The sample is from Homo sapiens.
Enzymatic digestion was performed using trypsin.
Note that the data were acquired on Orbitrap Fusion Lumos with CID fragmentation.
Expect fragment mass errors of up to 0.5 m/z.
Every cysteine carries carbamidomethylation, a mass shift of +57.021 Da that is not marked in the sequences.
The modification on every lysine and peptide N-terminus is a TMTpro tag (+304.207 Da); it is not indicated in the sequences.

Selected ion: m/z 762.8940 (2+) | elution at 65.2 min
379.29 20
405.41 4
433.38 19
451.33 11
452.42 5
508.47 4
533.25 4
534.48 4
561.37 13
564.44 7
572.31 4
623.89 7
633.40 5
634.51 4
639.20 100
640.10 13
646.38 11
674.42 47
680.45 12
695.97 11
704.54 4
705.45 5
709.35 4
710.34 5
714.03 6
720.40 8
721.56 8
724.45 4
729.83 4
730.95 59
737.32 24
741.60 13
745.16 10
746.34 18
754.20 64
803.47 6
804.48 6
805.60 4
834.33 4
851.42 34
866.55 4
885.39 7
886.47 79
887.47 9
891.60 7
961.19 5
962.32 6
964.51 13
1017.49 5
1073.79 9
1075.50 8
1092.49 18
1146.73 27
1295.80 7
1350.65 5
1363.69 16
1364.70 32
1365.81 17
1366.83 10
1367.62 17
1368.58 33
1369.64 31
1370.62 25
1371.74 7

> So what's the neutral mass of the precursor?
That works out to 1523.773 Da: (m/z − 1.00728) × 2.

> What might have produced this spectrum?
- QQLPDMEFGR, 0.99

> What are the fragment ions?
379.29 [y3], 405.41 [a1], 433.38 [b1], 508.47 [y4], 533.25 [a2], 561.37 [b2], 639.20 [y5], 640.10 [y5 13C], 646.38 [a3], 674.42 [b3], 737.32 [y6-NH3], 834.33 [y7-NH3], 851.42 [y7], 886.47 [b5], 887.47 [b5 13C], 964.51 [y8], 1017.49 [b6], 1075.50 [y9-NH3], 1092.49 [y9], 1146.73 [b7], 1350.65 [b9]

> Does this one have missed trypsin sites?
Zero.

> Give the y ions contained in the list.
y3, y4, y5, y7, y8 and y9.

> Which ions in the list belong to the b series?
b1, b2, b3, b5, b6, b7 and b9.

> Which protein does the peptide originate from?
Peptidylprolyl isomerase domain and WD repeat-containing protein 1 (PPWD1, Q96BP3), residues 333 to 342.